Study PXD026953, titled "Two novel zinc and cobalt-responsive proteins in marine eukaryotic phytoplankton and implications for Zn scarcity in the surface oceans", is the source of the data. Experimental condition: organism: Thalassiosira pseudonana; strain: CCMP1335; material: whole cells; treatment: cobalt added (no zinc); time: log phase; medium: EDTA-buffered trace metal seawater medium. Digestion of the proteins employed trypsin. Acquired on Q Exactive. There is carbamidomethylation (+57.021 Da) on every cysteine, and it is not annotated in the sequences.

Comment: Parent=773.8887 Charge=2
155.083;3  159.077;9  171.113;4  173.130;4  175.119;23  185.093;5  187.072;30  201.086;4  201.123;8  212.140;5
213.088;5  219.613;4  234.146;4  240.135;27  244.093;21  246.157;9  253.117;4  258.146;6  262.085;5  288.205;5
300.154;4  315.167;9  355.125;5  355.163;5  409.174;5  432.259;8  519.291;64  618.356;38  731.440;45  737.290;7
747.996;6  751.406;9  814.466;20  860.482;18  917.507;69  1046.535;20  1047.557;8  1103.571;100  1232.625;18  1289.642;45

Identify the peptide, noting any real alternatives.
GSLGEGEGELVSSVAR - 0.99

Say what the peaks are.
| m/z | ion |
|---|---|
| 159.077 | int GE-CO |
| 171.113 | int LG |
| 173.130 | int SL-CO |
| 175.119 | y1 |
| 187.072 | int GE |
| 201.123 | int SL |
| 240.135 | b3-H2O |
| 244.093 | int GEG |
| 246.157 | y2 |
| 258.146 | b3 |
| 300.154 | int LGE |
| 315.167 | b4 |
| 432.259 | y4 |
| 519.291 | y5 |
| 618.356 | y6 |
| 731.440 | y7 |
| 860.482 | y8 |
| 917.507 | y9 |
| 1046.535 | y10 |
| 1103.571 | y11 |
| 1232.625 | y12 |
| 1289.642 | y13 |

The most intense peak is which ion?
The peak at m/z 1103.571 is y11: the last 11 residues (GEGELVSSVAR), charge 1+.

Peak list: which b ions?
b3 and b4.

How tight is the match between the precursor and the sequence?
Calculation gives m/z 773.8890, hence an error of -0.4 ppm.